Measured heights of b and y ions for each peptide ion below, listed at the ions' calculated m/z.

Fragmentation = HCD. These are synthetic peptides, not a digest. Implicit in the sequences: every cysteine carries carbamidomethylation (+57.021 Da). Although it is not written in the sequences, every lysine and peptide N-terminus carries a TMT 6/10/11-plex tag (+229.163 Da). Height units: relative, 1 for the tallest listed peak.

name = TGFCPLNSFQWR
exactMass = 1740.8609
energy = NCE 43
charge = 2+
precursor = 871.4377
| Product m/z | Int. | ion |
| ---: | ---: | ---: |
| 175.119 | 0.960 | y1 |
| 331.218 | 0.510 | b1 |
| 361.198 | 0.180 | y2 |
| 388.239 | 0.520 | b2 |
| 489.257 | 0.110 | y3 |
| 535.308 | 0.620 | b3 |
| 636.325 | 0.110 | y4 |
| 695.338 | 1.000 | b4 |
| 723.357 | 0.140 | y5 |
| 792.391 | 0.060 | b5 |
| 837.400 | 0.120 | y6 |
| 905.475 | 0.220 | b6 |
| 950.484 | 0.070 | y7 |
| 1019.518 | 0.150 | b7 |
| 1047.537 | 0.250 | y8 |
| 1106.550 | 0.070 | b8 |
| 1411.658 | 0.110 | y11 |
END

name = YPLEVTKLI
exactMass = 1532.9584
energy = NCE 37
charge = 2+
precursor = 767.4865
| Product m/z | Int. | ion |
| ---: | ---: | ---: |
| 393.234 | 1.000 | b1 |
| 490.286 | 0.040 | b2 |
| 571.373 | 0.030 | y8++ |
| 602.444 | 0.140 | y3 |
| 603.370 | 0.060 | b3 |
| 645.397 | 0.240 | b7++ |
| 701.939 | 0.120 | b8++ |
| 703.492 | 0.240 | y4 |
| 732.413 | 0.160 | b4 |
| 802.560 | 0.200 | y5 |
| 831.481 | 0.120 | b5 |
| 931.603 | 0.130 | y6 |
| 932.529 | 0.070 | b6 |
| 1044.687 | 0.050 | y7 |
| 1141.739 | 0.760 | y8 |
END

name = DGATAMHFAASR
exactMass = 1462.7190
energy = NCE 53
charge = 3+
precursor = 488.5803
| Product m/z | Int. | ion |
| ---: | ---: | ---: |
| 175.119 | 0.580 | y1 |
| 262.151 | 0.090 | y2 |
| 333.188 | 0.100 | y3 |
| 344.680 | 0.020 | y6++ |
| 345.197 | 0.430 | b1 |
| 402.219 | 0.700 | b2 |
| 404.225 | 0.350 | y4 |
| 473.256 | 1.000 | b3 |
| 551.294 | 0.290 | y5 |
| 574.303 | 0.820 | b4 |
| 645.341 | 0.310 | b5 |
| 688.353 | 0.040 | y6 |
| 776.381 | 0.040 | b6 |
| 819.393 | 0.010 | y7 |
END

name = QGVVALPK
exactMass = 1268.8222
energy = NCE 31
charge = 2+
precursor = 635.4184
| Product m/z | Int. | ion |
| ---: | ---: | ---: |
| 358.229 | 0.260 | b1 |
| 376.276 | 0.050 | y1 |
| 415.250 | 0.120 | b2 |
| 473.328 | 1.000 | y2 |
| 514.319 | 0.390 | b3 |
| 586.413 | 0.210 | y3 |
| 613.387 | 0.290 | b4 |
| 657.450 | 0.300 | y4 |
| 684.424 | 0.370 | b5 |
| 756.518 | 0.320 | y5 |
| 797.508 | 0.650 | b6 |
| 855.586 | 0.060 | y6 |
| 912.608 | 0.260 | y7 |
END

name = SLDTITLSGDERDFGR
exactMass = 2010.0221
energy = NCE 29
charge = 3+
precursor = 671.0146
| Product m/z | Int. | ion |
| ---: | ---: | ---: |
| 175.119 | 0.050 | y1 |
| 317.202 | 0.020 | b1 |
| 325.672 | 0.100 | y5++ |
| 379.209 | 0.520 | y3 |
| 390.193 | 0.830 | y6++ |
| 447.707 | 0.020 | y7++ |
| 476.218 | 0.020 | y8++ |
| 494.236 | 0.020 | y4 |
| 519.734 | 0.010 | y9++ |
| 545.313 | 0.140 | b3 |
| 576.276 | 0.010 | y10++ |
| 626.799 | 0.010 | y11++ |
| 646.361 | 0.100 | b4 |
| 683.341 | 0.030 | y12++ |
| 733.865 | 0.320 | y13++ |
| 759.445 | 0.110 | b5 |
| 791.379 | 0.010 | y14++ |
| 816.918 | 1.000 | b13++ |
| 847.921 | 0.050 | y15++ |
| 860.493 | 0.080 | b6 |
| 890.452 | 0.030 | b14++ |
| 918.962 | 0.130 | b15++ |
| 973.577 | 0.010 | b7 |
| 1232.657 | 0.220 | b10 |
| 1361.700 | 0.010 | b11 |
END